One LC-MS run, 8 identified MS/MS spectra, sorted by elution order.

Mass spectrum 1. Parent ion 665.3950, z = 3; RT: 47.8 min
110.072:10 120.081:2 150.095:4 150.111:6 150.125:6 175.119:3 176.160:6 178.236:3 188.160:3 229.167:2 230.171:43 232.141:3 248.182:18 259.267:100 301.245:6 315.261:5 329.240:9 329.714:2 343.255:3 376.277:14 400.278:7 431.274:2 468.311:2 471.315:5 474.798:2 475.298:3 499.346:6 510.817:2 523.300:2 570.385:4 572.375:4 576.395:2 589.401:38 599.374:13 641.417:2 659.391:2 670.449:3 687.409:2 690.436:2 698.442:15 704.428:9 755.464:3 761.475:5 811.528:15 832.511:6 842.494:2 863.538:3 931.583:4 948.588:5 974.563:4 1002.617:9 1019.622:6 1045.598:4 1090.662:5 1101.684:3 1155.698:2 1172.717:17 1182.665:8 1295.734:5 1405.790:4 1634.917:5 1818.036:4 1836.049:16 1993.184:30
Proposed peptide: (tmt)-IQQVIHAAAQN(deam)GRK(tmt) selected as M+1
Probability correct: 90%
Mods: a TMT 6/10/11-plex tag on the N-terminus, deamidation on N11 and a TMT 6/10/11-plex tag on K14 | Formula: C81[13C]8H151N25[15N]2O24 | Calculated mass: 1992.1634 Da | Cleavages seen: 11 of 13 | Organism: Bacillus subtilis
Interpreted peaks:
110.072 10 immonium H
120.081 2 n/a
150.095 4 n/a
150.111 6 n/a
150.125 6 n/a
175.119 3 n/a
176.160 6 n/a
178.236 3 n/a
188.160 3 n/a
229.167 2 n/a
230.171 43 intact tag
232.141 3 n/a
248.182 18 n/a
259.267 100 n/a
301.245 6 n/a
315.261 5 a1
329.240 9 n/a
329.714 2 n/a
343.255 3 b1
376.277 14 y1
400.278 7 n/a
431.274 2 n/a
468.311 2 n/a
471.315 5 b2
474.798 2 b6^2
475.298 3 b6^2 iso1
499.346 6 n/a
510.817 2 n/a
523.300 2 y8^2
570.385 4 n/a
572.375 4 y3-NH3
576.395 2 n/a
589.401 38 y3
599.374 13 b3
641.417 2 n/a
659.391 2 prec-NH3^3
670.449 3 a4
687.409 2 n/a
690.436 2 n/a
698.442 15 b4
704.428 9 y4
755.464 3 n/a
761.475 5 n/a
811.528 15 b5
832.511 6 n/a
842.494 2 n/a
863.538 3 n/a
931.583 4 n/a
948.588 5 b6
974.563 4 y7
1002.617 9 n/a
1019.622 6 b7
1045.598 4 y8
1090.662 5 b8
1101.684 3 n/a
1155.698 2 n/a
1172.717 17 n/a
1182.665 8 y9
1295.734 5 y10
1405.790 4 n/a
1634.917 5 n/a
1818.036 4 n/a
1836.049 16 n/a
1993.184 30 prec

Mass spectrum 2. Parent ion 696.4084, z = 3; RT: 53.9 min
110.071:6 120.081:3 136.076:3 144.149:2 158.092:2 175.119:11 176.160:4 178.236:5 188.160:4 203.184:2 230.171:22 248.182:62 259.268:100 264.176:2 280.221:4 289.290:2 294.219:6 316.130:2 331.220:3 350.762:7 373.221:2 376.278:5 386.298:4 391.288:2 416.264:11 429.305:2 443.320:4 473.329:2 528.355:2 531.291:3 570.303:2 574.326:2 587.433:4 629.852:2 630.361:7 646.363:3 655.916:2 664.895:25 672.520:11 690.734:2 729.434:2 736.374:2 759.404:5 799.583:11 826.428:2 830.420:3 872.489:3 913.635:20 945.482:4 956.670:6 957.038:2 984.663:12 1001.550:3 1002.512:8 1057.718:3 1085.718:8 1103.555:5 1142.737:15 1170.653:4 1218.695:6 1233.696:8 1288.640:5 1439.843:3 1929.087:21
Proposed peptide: (tmt)-K(tmt)IVNATGPW(diox)VDQLR
Probability correct: 90%
Mods: a TMT 6/10/11-plex tag on the N-terminus, a TMT 6/10/11-plex tag on K1 and dioxidation on W9 | Formula: C88[13C]8H157N23[15N]2O26 | Calculated mass: 2086.1941 Da | Cleavages seen: 11 of 13 | Organism: Bacillus subtilis
Interpreted peaks:
110.071 6 n/a
120.081 3 n/a
136.076 3 n/a
144.149 2 n/a
158.092 2 y1-NH3
175.119 11 y1
176.160 4 n/a
178.236 5 n/a
188.160 4 n/a
203.184 2 n/a
230.171 22 intact tag
248.182 62 n/a
259.268 100 n/a
264.176 2 n/a
280.221 4 n/a
289.290 2 n/a
294.219 6 b1^2
316.130 2 n/a
331.220 3 n/a
350.762 7 b2^2
373.221 2 n/a
376.278 5 n/a
386.298 4 n/a
391.288 2 b3-H2O^2
416.264 11 y3
429.305 2 n/a
443.320 4 n/a
473.329 2 n/a
528.355 2 n/a
531.291 3 y4
570.303 2 n/a
574.326 2 n/a
587.433 4 b1
629.852 2 n/a
630.361 7 y5
646.363 3 n/a
655.916 2 n/a
664.895 25 n/a
672.520 11 a2
690.734 2 prec-NH3^3
729.434 2 b9^2
736.374 2 n/a
759.404 5 n/a
799.583 11 b3
826.428 2 n/a
830.420 3 y6-H2O
872.489 3 n/a
913.635 20 b4
945.482 4 y7
956.670 6 a5
957.038 2 n/a
984.663 12 b5
1001.550 3 n/a
1002.512 8 y8
1057.718 3 a6
1085.718 8 b6
1103.555 5 y9
1142.737 15 b7
1170.653 4 n/a
1218.695 6 n/a
1233.696 8 n/a
1288.640 5 y11
1439.843 3 b9-H2O
1929.087 21 n/a

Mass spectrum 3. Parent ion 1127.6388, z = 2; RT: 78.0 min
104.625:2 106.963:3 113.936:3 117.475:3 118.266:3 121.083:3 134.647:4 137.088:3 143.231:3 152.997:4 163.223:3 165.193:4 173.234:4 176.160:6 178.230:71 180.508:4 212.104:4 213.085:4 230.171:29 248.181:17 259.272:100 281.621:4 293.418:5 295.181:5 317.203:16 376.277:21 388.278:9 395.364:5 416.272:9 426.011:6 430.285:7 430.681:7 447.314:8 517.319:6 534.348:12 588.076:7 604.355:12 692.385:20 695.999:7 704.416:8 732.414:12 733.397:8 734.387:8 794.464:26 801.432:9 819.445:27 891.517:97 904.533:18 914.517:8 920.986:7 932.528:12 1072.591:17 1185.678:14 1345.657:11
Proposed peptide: (tmt)-SVTSQSIM(ox)GLLPPYSAK(tmt) selected as M+1
Probability correct: 99%
Mods: a TMT 6/10/11-plex tag on the N-terminus, oxidation on M8 and a TMT 6/10/11-plex tag on K17 | Formula: C95[13C]8H171N21[15N]2O30S | Calculated mass: 2252.2492 Da | Cleavages seen: 12 of 16 | Organism: Bacillus subtilis
Interpreted peaks:
104.625 2 n/a
106.963 3 n/a
113.936 3 n/a
117.475 3 n/a
118.266 3 n/a
121.083 3 n/a
134.647 4 n/a
137.088 3 n/a
143.231 3 n/a
152.997 4 n/a
163.223 3 n/a
165.193 4 n/a
173.234 4 n/a
176.160 6 n/a
178.230 71 n/a
180.508 4 n/a
212.104 4 n/a
213.085 4 n/a
230.171 29 intact tag
248.181 17 n/a
259.272 100 n/a
281.621 4 n/a
293.418 5 n/a
295.181 5 n/a
317.203 16 b1
376.277 21 y1
388.278 9 a2
395.364 5 n/a
416.272 9 b2
426.011 6 n/a
430.285 7 y2-NH3
430.681 7 n/a
447.314 8 y2
517.319 6 b3
534.348 12 y3
588.076 7 n/a
604.355 12 b4
692.385 20 n/a
695.999 7 n/a
704.416 8 a5
732.414 12 b5
733.397 8 n/a
734.387 8 n/a
794.464 26 y5
801.432 9 b6-H2O
819.445 27 b6
891.517 97 y6
904.533 18 a7
914.517 8 b7-H2O
920.986 7 n/a
932.528 12 b7
1072.591 17 b9-CH4SO
1185.678 14 b10-CH4SO
1345.657 11 n/a

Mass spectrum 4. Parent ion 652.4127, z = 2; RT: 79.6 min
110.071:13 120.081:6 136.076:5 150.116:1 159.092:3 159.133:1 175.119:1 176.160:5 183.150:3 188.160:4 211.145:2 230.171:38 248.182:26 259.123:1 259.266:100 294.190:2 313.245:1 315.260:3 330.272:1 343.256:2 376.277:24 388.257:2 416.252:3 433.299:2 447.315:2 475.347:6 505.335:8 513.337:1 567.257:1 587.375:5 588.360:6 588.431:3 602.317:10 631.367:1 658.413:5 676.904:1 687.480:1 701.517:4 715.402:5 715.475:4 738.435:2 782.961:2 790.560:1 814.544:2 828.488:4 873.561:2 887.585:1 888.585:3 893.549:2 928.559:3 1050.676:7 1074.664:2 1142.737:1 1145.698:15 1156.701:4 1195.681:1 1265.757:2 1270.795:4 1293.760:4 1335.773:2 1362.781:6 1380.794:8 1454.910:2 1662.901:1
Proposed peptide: (tmt)-WADLIVK(tmt) selected as M+1
Probability correct: 98%
Mods: a TMT 6/10/11-plex tag on the N-terminus and a TMT 6/10/11-plex tag on K7 | Formula: C57[13C]8H105N11[15N]2O14 | Calculated mass: 1301.8113 Da | Cleavages seen: 5 of 6 | Organism: Bacillus subtilis
Interpreted peaks:
110.071 13 n/a
120.081 6 n/a
136.076 5 n/a
150.116 1 n/a
159.092 3 immonium W
159.133 1 n/a
175.119 1 n/a
176.160 5 n/a
183.150 3 n/a
188.160 4 n/a
211.145 2 n/a
230.171 38 intact tag
248.182 26 n/a
259.123 1 n/a
259.266 100 n/a
294.190 2 n/a
313.245 1 n/a
315.260 3 n/a
330.272 1 n/a
343.256 2 n/a
376.277 24 y1
388.257 2 a1
416.252 3 b1
433.299 2 n/a
447.315 2 n/a
475.347 6 y2
505.335 8 n/a
513.337 1 n/a
567.257 1 n/a
587.375 5 n/a
588.360 6 n/a
588.431 3 y3
602.317 10 b3
631.367 1 n/a
658.413 5 n/a
676.904 1 n/a
687.480 1 n/a
701.517 4 y4
715.402 5 b4
715.475 4 n/a
738.435 2 n/a
782.961 2 n/a
790.560 1 n/a
814.544 2 n/a
828.488 4 b5
873.561 2 n/a
887.585 1 y6
888.585 3 y6 iso1
893.549 2 n/a
928.559 3 n/a
1050.676 7 n/a
1074.664 2 n/a
1142.737 1 n/a
1145.698 15 n/a
1156.701 4 n/a
1195.681 1 n/a
1265.757 2 n/a
1270.795 4 n/a
1293.760 4 n/a
1335.773 2 n/a
1362.781 6 n/a
1380.794 8 n/a
1454.910 2 n/a
1662.901 1 n/a

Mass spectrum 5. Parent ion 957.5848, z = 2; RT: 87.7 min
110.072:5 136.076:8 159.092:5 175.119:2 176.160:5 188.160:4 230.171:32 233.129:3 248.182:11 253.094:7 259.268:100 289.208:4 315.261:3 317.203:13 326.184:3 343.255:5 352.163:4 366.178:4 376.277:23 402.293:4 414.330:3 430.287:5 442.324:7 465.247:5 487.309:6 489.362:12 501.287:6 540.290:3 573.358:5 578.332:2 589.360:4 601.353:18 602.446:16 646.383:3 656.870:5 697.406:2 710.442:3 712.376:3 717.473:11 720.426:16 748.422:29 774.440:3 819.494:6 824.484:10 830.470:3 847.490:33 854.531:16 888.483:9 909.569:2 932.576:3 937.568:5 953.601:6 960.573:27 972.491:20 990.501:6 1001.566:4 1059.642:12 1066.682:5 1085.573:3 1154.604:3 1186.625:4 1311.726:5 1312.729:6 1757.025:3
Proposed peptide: (tmt)-SLGNFVLVHDIIK(tmt) selected as M+1
Probability correct: 99%
Mods: a TMT 6/10/11-plex tag on the N-terminus and a TMT 6/10/11-plex tag on K13 | Formula: C84[13C]8H151N19[15N]2O22 | Calculated mass: 1912.1552 Da | Cleavages seen: 12 of 12 | Organism: Bacillus subtilis
Interpreted peaks:
110.072 5 immonium H
136.076 8 n/a
159.092 5 n/a
175.119 2 n/a
176.160 5 n/a
188.160 4 n/a
230.171 32 intact tag
233.129 3 n/a
248.182 11 n/a
253.094 7 int HD
259.268 100 n/a
289.208 4 a1
315.261 3 n/a
317.203 13 b1
326.184 3 n/a
343.255 5 n/a
352.163 4 int VHD
366.178 4 int HDI
376.277 23 y1
402.293 4 a2
414.330 3 n/a
430.287 5 b2
442.324 7 n/a
465.247 5 int LVHD
487.309 6 b3
489.362 12 y2
501.287 6 n/a
540.290 3 n/a
573.358 5 a4
578.332 2 n/a
589.360 4 n/a
601.353 18 b4
602.446 16 y3
646.383 3 n/a
656.870 5 n/a
697.406 2 n/a
710.442 3 n/a
712.376 3 n/a
717.473 11 y4
720.426 16 a5
748.422 29 b5
774.440 3 n/a
819.494 6 a6
824.484 10 n/a
830.470 3 b6-NH3
847.490 33 b6
854.531 16 y5
888.483 9 n/a
909.569 2 n/a
932.576 3 a7
937.568 5 n/a
953.601 6 y6
960.573 27 b7
972.491 20 n/a
990.501 6 n/a
1001.566 4 n/a
1059.642 12 b8
1066.682 5 y7
1085.573 3 n/a
1154.604 3 n/a
1186.625 4 n/a
1311.726 5 b10
1312.729 6 b10 iso1
1757.025 3 n/a

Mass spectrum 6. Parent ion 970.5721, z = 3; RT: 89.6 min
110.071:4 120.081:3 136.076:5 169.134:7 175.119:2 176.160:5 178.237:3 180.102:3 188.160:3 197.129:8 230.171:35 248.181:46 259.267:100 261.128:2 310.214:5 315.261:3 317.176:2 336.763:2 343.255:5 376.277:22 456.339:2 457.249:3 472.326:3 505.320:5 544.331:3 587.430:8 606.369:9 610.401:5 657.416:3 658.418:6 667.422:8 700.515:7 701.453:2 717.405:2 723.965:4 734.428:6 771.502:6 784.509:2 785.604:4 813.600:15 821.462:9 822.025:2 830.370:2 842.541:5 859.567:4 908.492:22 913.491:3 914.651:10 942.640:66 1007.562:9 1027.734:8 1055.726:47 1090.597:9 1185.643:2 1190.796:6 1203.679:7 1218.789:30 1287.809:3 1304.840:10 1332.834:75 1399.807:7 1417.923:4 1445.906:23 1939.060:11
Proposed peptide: (tmt)-K(tmt)IIEIYNLPVIM(ox)VSSQTEK(tmt) selected as M+1
Probability correct: 98%
Mods: a TMT 6/10/11-plex tag on the N-terminus, a TMT 6/10/11-plex tag on K1, oxidation on M12 and a TMT 6/10/11-plex tag on K19 | Formula: C124[13C]12H229N26[15N]3O37S | Calculated mass: 2907.6964 Da | Cleavages seen: 15 of 18 | Organism: Bacillus subtilis
Interpreted peaks:
110.071 4 n/a
120.081 3 n/a
136.076 5 immonium Y
169.134 7 int PV-CO
175.119 2 n/a
176.160 5 n/a
178.237 3 n/a
180.102 3 n/a
188.160 3 n/a
197.129 8 int PV
230.171 35 intact tag
248.181 46 n/a
259.267 100 n/a
261.128 2 int IM(ox)
310.214 5 int LPV
315.261 3 n/a
317.176 2 n/a
336.763 2 n/a
343.255 5 n/a
376.277 22 y1
456.339 2 n/a
457.249 3 int PVIM(ox)
472.326 3 n/a
505.320 5 y2
544.331 3 n/a
587.430 8 b1
606.369 9 y3
610.401 5 n/a
657.416 3 n/a
658.418 6 n/a
667.422 8 n/a
700.515 7 b2
701.453 2 n/a
717.405 2 y4-NH3
723.965 4 n/a
734.428 6 y4
771.502 6 n/a
784.509 2 n/a
785.604 4 a3
813.600 15 b3
821.462 9 y5
822.025 2 n/a
830.370 2 n/a
842.541 5 n/a
859.567 4 n/a
908.492 22 y6
913.491 3 n/a
914.651 10 a4
942.640 66 b4
1007.562 9 y7
1027.734 8 a5
1055.726 47 b5
1090.597 9 y8-CH4SO
1185.643 2 n/a
1190.796 6 a6
1203.679 7 y9-CH4SO
1218.789 30 b6
1287.809 3 n/a
1304.840 10 a7
1332.834 75 b7
1399.807 7 y11-CH4SO
1417.923 4 a8
1445.906 23 b8
1939.060 11 n/a

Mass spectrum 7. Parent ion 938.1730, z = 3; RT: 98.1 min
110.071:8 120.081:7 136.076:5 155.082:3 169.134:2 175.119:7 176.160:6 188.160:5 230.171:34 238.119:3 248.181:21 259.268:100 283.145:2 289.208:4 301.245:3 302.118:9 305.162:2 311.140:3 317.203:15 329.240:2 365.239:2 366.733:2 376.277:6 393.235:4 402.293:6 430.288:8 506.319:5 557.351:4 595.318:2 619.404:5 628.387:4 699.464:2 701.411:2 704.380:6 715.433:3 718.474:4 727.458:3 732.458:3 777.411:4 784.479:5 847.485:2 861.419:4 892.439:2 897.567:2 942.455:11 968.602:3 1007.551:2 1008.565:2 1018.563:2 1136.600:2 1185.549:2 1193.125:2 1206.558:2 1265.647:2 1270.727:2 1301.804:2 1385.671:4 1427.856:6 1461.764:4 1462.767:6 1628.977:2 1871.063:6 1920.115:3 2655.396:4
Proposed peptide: (tmt)-SLPTVVK(tmt)EDTVAGN(deam)YFYFFR
Probability correct: 85%
Mods: a TMT 6/10/11-plex tag on the N-terminus, a TMT 6/10/11-plex tag on K7 and deamidation on N14 | Formula: C128[13C]8H200N26[15N]2O36 | Calculated mass: 2811.4889 Da | Cleavages seen: 8 of 19 | Organism: Bacillus subtilis
Interpreted peaks:
110.071 8 n/a
120.081 7 immonium F
136.076 5 immonium Y
155.082 3 n/a
169.134 2 n/a
175.119 7 y1
176.160 6 n/a
188.160 5 n/a
230.171 34 intact tag
238.119 3 n/a
248.181 21 n/a
259.268 100 n/a
283.145 2 n/a
289.208 4 a1
301.245 3 n/a
302.118 9 n/a
305.162 2 y2-NH3
311.140 3 n/a
317.203 15 b1
329.240 2 n/a
365.239 2 n/a
366.733 2 n/a
376.277 6 n/a
393.235 4 n/a
402.293 6 a2
430.288 8 b2
506.319 5 n/a
557.351 4 n/a
595.318 2 n/a
619.404 5 n/a
628.387 4 b4
699.464 2 a5
701.411 2 int VK(tmt)ED
704.380 6 n/a
715.433 3 n/a
718.474 4 n/a
727.458 3 b5
732.458 3 n/a
777.411 4 n/a
784.479 5 n/a
847.485 2 n/a
861.419 4 n/a
892.439 2 n/a
897.567 2 n/a
942.455 11 y6
968.602 3 n/a
1007.551 2 n/a
1008.565 2 b15-H2O^2
1018.563 2 n/a
1136.600 2 n/a
1185.549 2 y9
1193.125 2 n/a
1206.558 2 n/a
1265.647 2 n/a
1270.727 2 n/a
1301.804 2 n/a
1385.671 4 y11
1427.856 6 b9
1461.764 4 n/a
1462.767 6 n/a
1628.977 2 n/a
1871.063 6 b14
1920.115 3 n/a
2655.396 4 n/a

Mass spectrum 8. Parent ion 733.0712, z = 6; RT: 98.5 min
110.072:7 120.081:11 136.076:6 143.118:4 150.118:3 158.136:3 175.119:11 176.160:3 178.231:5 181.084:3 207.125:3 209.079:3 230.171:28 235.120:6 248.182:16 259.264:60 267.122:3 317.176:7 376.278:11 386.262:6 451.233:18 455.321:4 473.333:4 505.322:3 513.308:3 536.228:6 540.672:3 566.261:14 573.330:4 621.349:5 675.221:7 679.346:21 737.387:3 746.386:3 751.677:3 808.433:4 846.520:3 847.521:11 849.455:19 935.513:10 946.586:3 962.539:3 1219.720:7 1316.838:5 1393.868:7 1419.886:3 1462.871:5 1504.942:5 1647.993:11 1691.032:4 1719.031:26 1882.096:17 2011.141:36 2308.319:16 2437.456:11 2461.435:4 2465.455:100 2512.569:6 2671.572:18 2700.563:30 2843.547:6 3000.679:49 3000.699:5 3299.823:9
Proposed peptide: (tmt)-K(tmt)WGEK(tmt)PSFAYEPK(tmt)PHWDIADELGILDFER selected as M+3
Probability correct: 99%
Mods: a TMT 6/10/11-plex tag on the N-terminus, a TMT 6/10/11-plex tag on K1, a TMT 6/10/11-plex tag on K5 and a TMT 6/10/11-plex tag on K13 | Formula: C195[13C]16H313N43[15N]4O54 | Calculated mass: 4389.3609 Da | Cleavages seen: 14 of 28 | Organism: Bacillus subtilis
Interpreted peaks:
110.072 7 immonium H
120.081 11 immonium F
136.076 6 immonium Y
143.118 4 n/a
150.118 3 n/a
158.136 3 n/a
175.119 11 y1
176.160 3 n/a
178.231 5 n/a
181.084 3 n/a
207.125 3 int PH-CO
209.079 3 n/a
230.171 28 intact tag
235.120 6 int PH
248.182 16 n/a
259.264 60 n/a
267.122 3 n/a
317.176 7 n/a
376.278 11 n/a
386.262 6 n/a
451.233 18 y3
455.321 4 int K(tmt)P
473.333 4 n/a
505.322 3 n/a
513.308 3 n/a
536.228 6 int PHWD
540.672 3 n/a
566.261 14 y4
573.330 4 n/a
621.349 5 n/a
675.221 7 n/a
679.346 21 y5
737.387 3 n/a
746.386 3 n/a
751.677 3 n/a
808.433 4 n/a
846.520 3 n/a
847.521 11 n/a
849.455 19 y7
935.513 10 n/a
946.586 3 n/a
962.539 3 y8
1219.720 7 n/a
1316.838 5 b5
1393.868 7 n/a
1419.886 3 n/a
1462.871 5 n/a
1504.942 5 n/a
1647.993 11 b8
1691.032 4 a9
1719.031 26 b9
1882.096 17 b10
2011.141 36 b11
2308.319 16 n/a
2437.456 11 a13
2461.435 4 n/a
2465.455 100 b13
2512.569 6 n/a
2671.572 18 n/a
2700.563 30 n/a
2843.547 6 n/a
3000.679 49 b17
3000.699 5 n/a
3299.823 9 b20

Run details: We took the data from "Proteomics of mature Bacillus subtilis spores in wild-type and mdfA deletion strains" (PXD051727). Sample organism: Bacillus subtilis PY79. Recorded for this sample: strain: PY79; material: mature spores; extract: high pH reversed-phase peptide fraction; fraction: 7. Peptides were produced with trypsin as the protease. Instrument: Orbitrap Fusion.